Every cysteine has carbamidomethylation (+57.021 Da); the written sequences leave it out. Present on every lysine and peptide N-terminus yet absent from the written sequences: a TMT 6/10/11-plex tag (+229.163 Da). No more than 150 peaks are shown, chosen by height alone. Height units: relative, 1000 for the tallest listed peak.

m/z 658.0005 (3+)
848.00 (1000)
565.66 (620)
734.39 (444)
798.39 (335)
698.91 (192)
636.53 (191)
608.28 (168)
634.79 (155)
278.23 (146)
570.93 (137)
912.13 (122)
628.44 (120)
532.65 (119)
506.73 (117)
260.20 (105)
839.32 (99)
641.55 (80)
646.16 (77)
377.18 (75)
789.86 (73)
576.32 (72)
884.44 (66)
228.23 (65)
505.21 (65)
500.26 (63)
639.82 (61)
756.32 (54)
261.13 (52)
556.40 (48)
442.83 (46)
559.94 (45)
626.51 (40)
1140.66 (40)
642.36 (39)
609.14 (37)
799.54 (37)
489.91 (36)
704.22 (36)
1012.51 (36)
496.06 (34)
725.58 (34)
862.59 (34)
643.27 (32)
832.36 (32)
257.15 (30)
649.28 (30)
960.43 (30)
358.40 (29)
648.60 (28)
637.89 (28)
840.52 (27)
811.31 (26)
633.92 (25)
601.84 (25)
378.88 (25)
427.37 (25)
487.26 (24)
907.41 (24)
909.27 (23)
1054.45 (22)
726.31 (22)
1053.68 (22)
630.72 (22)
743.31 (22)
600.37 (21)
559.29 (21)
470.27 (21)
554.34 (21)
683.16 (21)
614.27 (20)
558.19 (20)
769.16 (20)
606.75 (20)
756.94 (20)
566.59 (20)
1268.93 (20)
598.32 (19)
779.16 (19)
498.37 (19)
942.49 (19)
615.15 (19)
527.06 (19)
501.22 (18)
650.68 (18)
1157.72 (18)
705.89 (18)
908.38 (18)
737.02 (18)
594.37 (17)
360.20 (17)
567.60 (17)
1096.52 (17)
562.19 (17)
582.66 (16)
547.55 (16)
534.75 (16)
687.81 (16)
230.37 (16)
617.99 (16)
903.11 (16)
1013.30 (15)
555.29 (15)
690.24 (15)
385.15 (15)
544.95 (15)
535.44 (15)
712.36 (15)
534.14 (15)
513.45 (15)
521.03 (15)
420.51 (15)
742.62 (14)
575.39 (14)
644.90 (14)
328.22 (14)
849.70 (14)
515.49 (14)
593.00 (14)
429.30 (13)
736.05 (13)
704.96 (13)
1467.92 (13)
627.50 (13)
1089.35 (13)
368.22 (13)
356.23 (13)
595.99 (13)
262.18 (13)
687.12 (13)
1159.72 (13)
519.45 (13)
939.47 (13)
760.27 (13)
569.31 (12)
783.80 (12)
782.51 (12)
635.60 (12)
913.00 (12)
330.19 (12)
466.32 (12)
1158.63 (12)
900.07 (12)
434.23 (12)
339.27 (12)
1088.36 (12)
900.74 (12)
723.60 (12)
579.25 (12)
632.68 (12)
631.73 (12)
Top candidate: QAAQQQQQQQAQVQM
Probability correct: 0.90
Molecular formula: C77[13C]4H135N26[15N]O28S
Calculated monoisotopic mass: 1970.9795 Da
Precursor mass error: +0.1 ppm
Intensity explained: 49%
Bond coverage: 12 of 14
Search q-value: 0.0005
From protein: Uncharacterized protein (PAPYR_5337, A0ABQ8UHU9)
Residues: 107-121
Organism: Paratrimastix pyriformis
Termini: one end was not made by the enzyme
Explained peaks: 260.20 (y2-H2O), 278.23 (y2), 377.18 (y3), 487.26 (y4-H2O), 500.26 (b3), 501.22 (b3 iso1), 505.21 (y4), 506.73 (b7(2+)), 559.29 (y5-NH3), 570.93 (b8(2+)), 576.32 (y5), 628.44 (b4), 634.79 (b9(2+)), 698.91 (b10(2+)), 734.39 (b11(2+)), 756.32 (b5), 798.39 (b12(2+)), 832.36 (y7), 839.32 (b13-H2O(2+) or b13-NH3(2+)), 848.00 (b13(2+)), 884.44 (b6), 912.13 (b14(2+)), 960.43 (y8), 1012.51 (b7), 1140.66 (b8)

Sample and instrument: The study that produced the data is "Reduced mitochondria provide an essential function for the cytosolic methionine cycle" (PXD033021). Material from Paratrimastix pyriformis was analysed. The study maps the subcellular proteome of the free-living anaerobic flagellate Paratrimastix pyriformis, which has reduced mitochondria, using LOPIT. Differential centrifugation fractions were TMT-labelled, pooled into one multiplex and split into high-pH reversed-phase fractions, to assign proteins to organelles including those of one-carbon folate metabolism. The digest was prepared with trypsin. Fragmentation by CID; spectra measured on Orbitrap Fusion. Fragment tolerance: 0.5 m/z.